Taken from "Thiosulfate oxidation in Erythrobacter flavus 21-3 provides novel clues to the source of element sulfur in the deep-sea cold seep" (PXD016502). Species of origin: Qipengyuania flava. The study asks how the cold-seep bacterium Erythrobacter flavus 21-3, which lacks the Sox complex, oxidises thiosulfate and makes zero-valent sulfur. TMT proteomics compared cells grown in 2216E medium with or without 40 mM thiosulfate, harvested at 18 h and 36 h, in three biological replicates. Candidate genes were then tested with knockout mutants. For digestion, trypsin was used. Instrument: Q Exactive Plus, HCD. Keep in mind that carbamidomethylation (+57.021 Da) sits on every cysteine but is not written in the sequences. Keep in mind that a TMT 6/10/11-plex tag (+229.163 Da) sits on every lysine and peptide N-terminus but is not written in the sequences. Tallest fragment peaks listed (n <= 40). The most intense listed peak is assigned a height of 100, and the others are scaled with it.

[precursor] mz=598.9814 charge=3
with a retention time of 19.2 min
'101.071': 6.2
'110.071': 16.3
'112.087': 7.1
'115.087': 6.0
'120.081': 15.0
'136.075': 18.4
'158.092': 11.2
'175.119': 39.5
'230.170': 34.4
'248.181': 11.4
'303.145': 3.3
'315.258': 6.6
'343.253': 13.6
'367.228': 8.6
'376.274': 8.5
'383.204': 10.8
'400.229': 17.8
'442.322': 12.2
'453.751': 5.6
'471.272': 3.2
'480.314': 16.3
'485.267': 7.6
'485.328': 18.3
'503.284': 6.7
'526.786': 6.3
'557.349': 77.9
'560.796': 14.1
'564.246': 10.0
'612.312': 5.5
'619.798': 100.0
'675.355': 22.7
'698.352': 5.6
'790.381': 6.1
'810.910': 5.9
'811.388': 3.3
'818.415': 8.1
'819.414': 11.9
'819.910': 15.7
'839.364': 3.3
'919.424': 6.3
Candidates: {"LVDYREDFQPGAR": "99%"}
Modifications: only the fixed ones
Molecular formula: C77[13C]4H124N21[15N]O24
Monoisotopic mass: 1793.9263 Da
Intensity explained: 72%
Bonds covered: 8 of 12
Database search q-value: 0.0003
Observed mass: 1793.922 Da
Residues the ladder does not order: Y4-R5, F8-Q9, P10-A12
What each peak is:
'101.071': 6.2 [imm(Q)]
'110.071': 16.3 [unknown]
'112.087': 7.1 [imm(R-NH3)]
'115.087': 6.0 [unknown]
'120.081': 15.0 [imm(F)]
'136.075': 18.4 [imm(Y)]
'158.092': 11.2 [y1-NH3]
'175.119': 39.5 [y1]
'230.170': 34.4 [tag ion]
'248.181': 11.4 [unknown]
'303.145': 3.3 [unknown]
'315.258': 6.6 [a1]
'343.253': 13.6 [b1]
'367.228': 8.6 [unknown]
'376.274': 8.5 [unknown]
'383.204': 10.8 [y4-NH3]
'400.229': 17.8 [y4]
'442.322': 12.2 [b2]
'453.751': 5.6 [unknown]
'471.272': 3.2 [unknown]
'480.314': 16.3 [unknown]
'485.267': 7.6 [unknown]
'485.328': 18.3 [unknown]
'503.284': 6.7 [b6²⁺]
'526.786': 6.3 [unknown]
'557.349': 77.9 [b3]
'560.796': 14.1 [b7²⁺]
'564.246': 10.0 [unknown]
'612.312': 5.5 [unknown]
'619.798': 100.0 [y10²⁺]
'675.355': 22.7 [y6]
'698.352': 5.6 [b9²⁺]
'790.381': 6.1 [y7]
'810.910': 5.9 [b12²⁺]
'811.388': 3.3 [unknown]
'818.415': 8.1 [unknown]
'819.414': 11.9 [unknown]
'819.910': 15.7 [unknown]
'839.364': 3.3 [unknown]
'919.424': 6.3 [y8]